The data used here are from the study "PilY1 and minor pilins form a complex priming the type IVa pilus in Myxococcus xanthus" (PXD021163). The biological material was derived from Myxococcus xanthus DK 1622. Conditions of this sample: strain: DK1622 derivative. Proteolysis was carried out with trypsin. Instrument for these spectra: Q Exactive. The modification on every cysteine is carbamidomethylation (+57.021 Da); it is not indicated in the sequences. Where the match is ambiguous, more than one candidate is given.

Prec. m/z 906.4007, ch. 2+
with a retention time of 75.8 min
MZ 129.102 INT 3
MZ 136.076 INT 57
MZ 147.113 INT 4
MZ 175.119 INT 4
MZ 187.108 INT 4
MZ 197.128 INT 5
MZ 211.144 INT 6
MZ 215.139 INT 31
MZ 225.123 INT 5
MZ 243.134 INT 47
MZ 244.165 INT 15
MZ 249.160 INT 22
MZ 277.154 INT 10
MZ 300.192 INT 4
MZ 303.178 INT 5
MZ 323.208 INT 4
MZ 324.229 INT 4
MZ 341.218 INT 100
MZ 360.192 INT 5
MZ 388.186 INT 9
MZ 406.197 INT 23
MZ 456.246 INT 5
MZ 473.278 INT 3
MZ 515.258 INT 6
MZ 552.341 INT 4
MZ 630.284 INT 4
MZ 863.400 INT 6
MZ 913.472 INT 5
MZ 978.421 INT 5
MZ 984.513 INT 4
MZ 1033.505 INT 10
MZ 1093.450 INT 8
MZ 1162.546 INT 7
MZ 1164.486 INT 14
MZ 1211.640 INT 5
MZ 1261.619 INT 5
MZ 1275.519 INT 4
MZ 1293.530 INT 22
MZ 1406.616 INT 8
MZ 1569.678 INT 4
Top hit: ELYIEADDFMEDPPK
Assignment confidence: 90%
Runners-up: none
Mods: none | Formula: C81H118N16O29S | Precursor mass error: -5.7 ppm | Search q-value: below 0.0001 | Organism: Myxococcus xanthus | Residues whose order the peaks leave open: E1-L2, F9-E11
Fragment assignments:
y1-18	129.102
immonium Y	136.076
y1	147.113
a2	215.139
b2-18	225.123
b2	243.134
y2	244.165
int. LY-28	249.160
int. LY	277.154
y3-18	323.208
y3	341.218
b3-18	388.186
b3	406.197
y4	456.246
y7	863.400
y8	978.421
y9	1093.450
y10	1164.486
y11-18	1275.519
y11	1293.530
y12	1406.616
y13	1569.678